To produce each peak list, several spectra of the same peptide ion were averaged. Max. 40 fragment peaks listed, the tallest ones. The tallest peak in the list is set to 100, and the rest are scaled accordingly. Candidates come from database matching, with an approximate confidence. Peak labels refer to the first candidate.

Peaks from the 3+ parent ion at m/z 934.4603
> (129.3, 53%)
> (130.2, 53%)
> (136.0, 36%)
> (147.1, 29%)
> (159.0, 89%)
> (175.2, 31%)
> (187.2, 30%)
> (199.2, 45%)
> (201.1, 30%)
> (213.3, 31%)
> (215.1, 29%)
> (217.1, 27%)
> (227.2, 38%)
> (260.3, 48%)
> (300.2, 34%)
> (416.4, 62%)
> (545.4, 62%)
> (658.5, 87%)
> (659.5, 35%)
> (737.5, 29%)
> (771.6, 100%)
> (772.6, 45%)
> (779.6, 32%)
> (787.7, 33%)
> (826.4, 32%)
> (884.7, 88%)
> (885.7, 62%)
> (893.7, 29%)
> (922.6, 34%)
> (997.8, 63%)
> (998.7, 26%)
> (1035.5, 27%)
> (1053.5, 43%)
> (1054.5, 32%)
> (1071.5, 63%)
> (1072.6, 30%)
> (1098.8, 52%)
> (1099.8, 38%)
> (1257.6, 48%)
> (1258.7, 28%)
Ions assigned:
147.1,y1
260.3,y2
416.4,y4
545.4,y5
658.5,y6
771.6,y7
884.7,y8
997.8,y9
1098.8,y10
826.4,b7
1071.5,b10
1257.6,b11
737.5,b13^2+
787.7,b14^2+
227.2,b2-NH3
1053.5,b10-H2O
159.0,immonium W
659.5,y6 iso1
772.6,y7 iso1
885.7,y8 iso1
998.7,y9 iso1
1054.5,b10-H2O iso1
1099.8,y10 iso1
1258.7,b11 iso1
Matches:
#1 ENMENHASSAWTDTETLLLLEGVLK (very strong)
Mods: none | Molecular formula: C121H193N31O43S | Calculated mass: 2800.3589 Da | Explained intensity: 69% | Bond coverage: 14 of 24 | Order not shown by the fragments: E1-A7, S8-A10, T12-D13, G22-V23

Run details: The specimen is from Zea mays. Fragmentation used: HCD. Fragment m/z values are accurate only to about 0.5.